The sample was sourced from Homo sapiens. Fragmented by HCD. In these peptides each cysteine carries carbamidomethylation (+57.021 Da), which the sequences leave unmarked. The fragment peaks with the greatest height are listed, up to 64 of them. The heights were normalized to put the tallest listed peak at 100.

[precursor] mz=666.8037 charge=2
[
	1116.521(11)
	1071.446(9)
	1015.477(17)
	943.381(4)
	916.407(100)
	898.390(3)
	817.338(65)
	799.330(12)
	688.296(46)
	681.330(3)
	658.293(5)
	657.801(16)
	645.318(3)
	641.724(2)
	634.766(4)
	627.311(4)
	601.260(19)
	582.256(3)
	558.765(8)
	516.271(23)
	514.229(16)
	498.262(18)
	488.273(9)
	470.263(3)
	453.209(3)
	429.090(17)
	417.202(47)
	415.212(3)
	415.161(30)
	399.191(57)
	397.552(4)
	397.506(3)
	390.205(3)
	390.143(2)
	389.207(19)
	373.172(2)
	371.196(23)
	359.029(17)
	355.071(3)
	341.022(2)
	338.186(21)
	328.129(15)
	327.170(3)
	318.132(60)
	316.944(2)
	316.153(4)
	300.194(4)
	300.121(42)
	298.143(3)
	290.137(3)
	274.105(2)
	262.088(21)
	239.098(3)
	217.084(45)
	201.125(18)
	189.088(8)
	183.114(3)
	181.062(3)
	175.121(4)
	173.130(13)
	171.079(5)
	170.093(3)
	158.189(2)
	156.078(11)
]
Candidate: TDTVVESSVSGDH, probability 0.99
Calculated monoisotopic mass: 1331.5841 Da; Error: +6.6 ppm; Intensity explained: 80%; Species: Homo sapiens; Neutral mass: 1331.593 Da
Assigned peaks: 156.078 -> y1, 173.130 -> internal TV-28, 183.114 -> internal TV-18, 189.088 -> a2, 201.125 -> internal TV, 217.084 -> b2, 290.137 -> a3, 298.143 -> internal DTV-18, 300.121 -> b3-18, 300.194 -> internal TVV, 316.153 -> internal DTV, 318.132 -> b3, 328.129 -> y3, 389.207 -> a4, 399.191 -> b4-18, 415.161 -> y4, 417.202 -> b4, 488.273 -> a5, 498.262 -> b5-18, 514.229 -> y5, 516.271 -> b5, 558.765 -> y11^2, 601.260 -> y6, 645.318 -> b6, 657.801 -> prec-18^2, 658.293 -> prec-17^2, 688.296 -> y7, 799.330 -> y8-18, 817.338 -> y8, 898.390 -> y9-18, 916.407 -> y9, 1015.477 -> y10, 1116.521 -> y11